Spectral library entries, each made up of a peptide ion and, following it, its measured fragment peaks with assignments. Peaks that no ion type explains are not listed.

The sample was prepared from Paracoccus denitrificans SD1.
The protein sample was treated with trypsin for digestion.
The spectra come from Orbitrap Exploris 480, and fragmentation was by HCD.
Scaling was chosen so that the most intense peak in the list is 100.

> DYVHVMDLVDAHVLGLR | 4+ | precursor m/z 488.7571
136.076  22 [imm(Y)]
175.119  18 [y1]
201.123  13 [DL-CO internal]
209.103  18 [AH internal]
229.117  12 [DL internal]
237.135  52 [VH internal]
247.074  6 [MD internal]
251.103  100 [a2]
279.098  5 [b2]
308.171  6 [AHV internal]
324.129  12 [DAH internal]
336.203  6 [VHV internal]
345.223  25 [y3]
346.142  4 [VMD internal]
347.721  40 [y6 2+]
383.239  36 [y7 2+]
423.197  13 [VDAH internal]
440.754  46 [y8 2+]
458.308  56 [y4]
483.199  6 [HVMD internal]
515.226  15 [b4]
525.621  27 [y14 3+]
546.830  15 [y10 2+]
557.377  53 [y5]
604.341  12 [y11 2+]
614.293  17 [b5]
669.862  6 [y12 2+]
670.362  8 [y12 2+ iso1]
694.433  18 [y6]
719.395  15 [y13 2+]
765.468  16 [y7]
860.360  19 [b7]
863.465  7 [y8-NH3]
880.498  33 [y8]
979.568  6 [y9]
Confidence in the match: very high, 99%

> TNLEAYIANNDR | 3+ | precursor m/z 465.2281
112.087  2 [imm(R-NH3)]
136.076  54 [imm(Y)]
157.133  3 [IA-CO internal]
158.093  3 [y1-NH3]
175.119  26 [y1]
185.129  3 [IA internal]
186.087  4 [AN internal]
198.087  1 [b2-H2O]
199.072  2 [b2-NH3]
200.139  3 [NL-CO internal]
201.087  2 [EA internal]
207.114  3 [AY-CO internal]
215.140  4 [LE-CO internal]
216.098  18 [b2]
228.134  5 [NL internal]
235.107  2 [AY internal]
243.134  5 [LE internal]
259.619  2 [y4 2+]
273.119  2 [y2-NH3]
290.146  4 [y2]
295.137  3 [y5 2+]
314.171  9 [LEA internal]
329.182  7 [b3]
346.139  2 [EAY-H2O internal]
357.175  4 [NLE internal]
364.150  2 [EAY internal]
387.162  4 [y3-NH3]
404.188  13 [y3]
415.158  2 [ANND internal]
428.214  4 [NLEA internal]
440.213  2 [b4-H2O]
441.198  3 [b4-NH3]
458.225  6 [b4]
501.205  10 [y4-NH3]
501.270  4 [a5]
511.251  6 [b5-H2O]
512.237  9 [b5-NH3]
518.232  54 [y4]
529.265  13 [b5]
571.258  2 [y5-H2O]
572.242  13 [y5-NH3]
589.268  100 [y5]
664.331  3 [a6]
674.313  7 [b6-H2O]
675.301  10 [b6-NH3]
685.328  3 [y6-NH3]
692.324  11 [b6]
702.351  18 [y6]
865.417  2 [y7]
936.451  3 [y8]
Confidence in the match: very high, 99%

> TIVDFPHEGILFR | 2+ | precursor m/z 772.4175
110.072  3 [imm(H)]
120.081  13 [imm(F)]
175.119  14 [y1]
187.144  81 [a2]
197.128  1 [b2-H2O]
215.103  5 [VD internal]
215.139  67 [b2]
235.120  6 [PH internal]
267.109  1 [HE internal]
300.156  1 [EGI internal]
314.207  7 [b3]
322.186  3 [y2]
328.186  3 [IVD internal]
362.170  3 [VDF internal]
411.222  2 [b4-H2O]
429.234  22 [b4]
435.272  6 [y3]
436.242  20 [y7 2+]
459.221  5 [VDFP internal]
484.769  34 [y8 2+]
548.311  3 [a5]
549.297  3 [y9-H2O 2+]
558.302  19 [y9 2+]
576.303  4 [b5]
605.377  17 [y5]
615.818  10 [y10 2+]
665.352  23 [y11 2+]
721.891  4 [y12 2+]
734.418  14 [y6]
763.413  5 [precursor-H2O 2+]
871.479  17 [y7]
951.509  3 [y8-NH3]
968.531  100 [y8]
996.479  1 [b9]
1109.562  3 [b10]
1115.599  22 [y9]
1230.627  37 [y10]
1329.694  27 [y11]
Confidence in the match: very high, 99%

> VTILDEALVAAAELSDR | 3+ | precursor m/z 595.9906
143.082  8 [AA internal]
173.093  6 [EA-CO internal]
173.128  37 [a2]
175.119  39 [y1]
183.076  4 [EA-H2O internal]
183.113  25 [b2-H2O]
201.087  22 [EA internal]
201.124  23 [b2]
213.159  5 [LV internal]
215.140  5 [TI internal]
272.125  7 [AAE internal]
290.146  5 [y2]
296.198  19 [b3-H2O]
316.113  8 [DEA internal]
377.179  36 [y3]
429.200  11 [LDEA internal]
490.263  58 [y4]
601.289  7 [y5-H2O]
619.305  69 [y5]
671.362  6 [b6]
690.342  97 [y6]
724.392  30 [b7-H2O]
742.401  31 [b7]
761.378  90 [y7]
832.413  100 [y8]
837.476  22 [b8-H2O]
855.483  39 [b8]
931.478  32 [y9]
954.553  6 [b9]
1044.578  6 [y10]
Confidence in the match: very high, 99%

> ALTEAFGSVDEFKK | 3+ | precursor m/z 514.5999
120.081  38 [imm(F)]
129.102  24 [y1-H2O]
130.086  5 [y1-NH3]
147.113  11 [y1]
157.134  100 [a2]
159.113  3 [SV-CO internal]
173.092  5 [EA-CO internal]
183.077  3 [EA-H2O internal]
185.128  30 [b2]
187.107  5 [SV internal]
187.144  4 [LT-CO internal]
191.118  13 [AF-CO internal]
197.128  3 [LT-H2O internal]
201.087  7 [EA internal]
203.103  34 [TE-CO internal]
205.097  3 [FG internal]
213.087  5 [TE-H2O internal]
215.102  5 [VD internal]
215.139  4 [LT internal]
219.113  7 [AF internal]
231.097  55 [TE internal]
245.077  4 [DE internal]
268.166  3 [b3-H2O]
275.208  9 [y2]
276.170  7 [FK internal]
286.175  5 [b3]
302.137  27 [TEA internal]
333.676  4 [y5 2+]
383.211  3 [y6 2+]
392.146  3 [DEF internal]
397.207  5 [b4-H2O]
422.276  11 [y3]
455.238  9 [y8 2+]
468.246  4 [b5-H2O]
519.766  2 [y9-H2O 2+]
520.255  1 [y9-NH3 2+]
528.772  13 [y9 2+]
533.304  4 [y4-H2O]
551.318  13 [y4]
564.291  12 [y10 2+]
619.805  8 [y11-H2O 2+]
628.811  4 [y11 2+]
648.330  3 [y5-H2O]
666.345  28 [y5]
670.323  1 [y12-H2O 2+]
672.337  4 [b7-H2O]
679.336  12 [y12 2+]
759.367  6 [b8-H2O]
765.414  12 [y6]
852.446  15 [y7]
891.455  3 [y8-H2O]
909.467  52 [y8]
1038.528  1 [y9-H2O]
1056.537  25 [y9]
1127.573  24 [y10]
1256.611  1 [y11]
Confidence in the match: very high, 99%

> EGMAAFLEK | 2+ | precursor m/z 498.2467
84.045  13 [imm(E-H2O)]
84.081  13 [imm(K-NH3)]
86.097  34 [imm(L/I)]
102.055  29 [a1]
104.053  100 [imm(M)]
115.087  3 [AA-CO internal]
120.081  21 [imm(F)]
129.102  19 [y1-H2O]
130.086  13 [y1-NH3]
143.081  6 [AA internal]
147.113  36 [y1]
159.076  7 [a2]
161.074  5 [GM-CO internal]
169.061  21 [b2-H2O]
175.090  8 [MA-CO internal]
187.071  25 [b2]
189.069  4 [GM internal]
203.084  7 [MA internal]
215.139  3 [LE-CO internal]
219.113  9 [AF internal]
233.164  6 [FL-CO internal]
243.134  6 [LE internal]
258.144  24 [y2-H2O]
261.160  7 [FL internal]
274.122  1 [MAA internal]
276.155  34 [y2]
290.119  2 [a3]
290.148  13 [AAF internal]
300.101  84 [b3-H2O]
318.111  4 [b3]
332.196  8 [AFL internal]
371.138  36 [b4-H2O]
389.239  32 [y3]
390.202  5 [FLE internal]
403.233  5 [AAFL internal]
405.214  3 [y7 2+]
442.175  17 [b5-H2O]
461.242  3 [AFLE internal]
518.294  1 [y4-H2O]
536.308  50 [y4]
607.248  2 [b6]
607.346  68 [y5]
678.382  69 [y6]
809.419  10 [y7]
866.442  9 [y8]
Confidence in the match: very high, 99%